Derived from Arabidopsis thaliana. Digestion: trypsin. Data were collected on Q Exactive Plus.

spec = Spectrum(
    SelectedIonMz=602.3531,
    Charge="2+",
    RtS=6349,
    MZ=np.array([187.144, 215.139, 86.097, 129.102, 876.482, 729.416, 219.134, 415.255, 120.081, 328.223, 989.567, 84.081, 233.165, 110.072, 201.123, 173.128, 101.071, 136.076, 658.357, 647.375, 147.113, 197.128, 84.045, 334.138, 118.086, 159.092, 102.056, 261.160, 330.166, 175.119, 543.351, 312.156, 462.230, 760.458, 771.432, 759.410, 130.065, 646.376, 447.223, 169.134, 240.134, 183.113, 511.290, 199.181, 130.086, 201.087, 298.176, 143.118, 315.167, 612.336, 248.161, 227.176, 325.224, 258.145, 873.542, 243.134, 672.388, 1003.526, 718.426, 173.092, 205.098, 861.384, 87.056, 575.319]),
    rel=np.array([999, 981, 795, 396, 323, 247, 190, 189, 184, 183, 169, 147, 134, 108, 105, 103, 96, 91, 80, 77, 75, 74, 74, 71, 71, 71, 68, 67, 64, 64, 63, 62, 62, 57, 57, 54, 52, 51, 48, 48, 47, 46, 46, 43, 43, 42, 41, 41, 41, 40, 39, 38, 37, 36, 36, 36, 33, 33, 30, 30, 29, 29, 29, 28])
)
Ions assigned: 118.086 (y1+ +V), 219.134 (y2+ +T), 415.255 (y4+ +PV), 543.351 (y5+ +K), 672.388 (y6+ +E), 729.416 (y7+ +G), 876.482 (y8+ +F), 989.567 (y9+ +L), 215.139 (b2+ +TL), 328.223 (b3+ +L), 201.123 (y2-H2O+), 197.128 (b2-H2O+), 187.144 (a2+), 199.181 (internal-LL-CO), 205.098 (internal-FG), 227.176 (internal-LL), 233.165 (internal-LF-CO), 240.134 (internal-EK-H2O), 258.145 (internal-EK), 261.160 (internal-LF), 298.176 (internal-PVT), 315.167 (internal-GEK), 325.224 (internal-KPV), 334.138 (internal-FGE), 447.223 (internal-LFGE), 84.045 (immonium E-H2O), 84.081 (immonium K-NH3), 86.097 (immonium L/I), 102.056 (immonium E), 120.081 (immonium F)
Hits:
  TLLFGEKPVTV, 99%
Modifications: none
Chemical formula: C57H94N12O16
Mass error: +0.5 ppm
Explained intensity: 71%
Backbone bonds with an ion: 8 of 10
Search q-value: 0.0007
Precursor neutral mass: 1202.692 Da
Specificity: one end was not made by the enzyme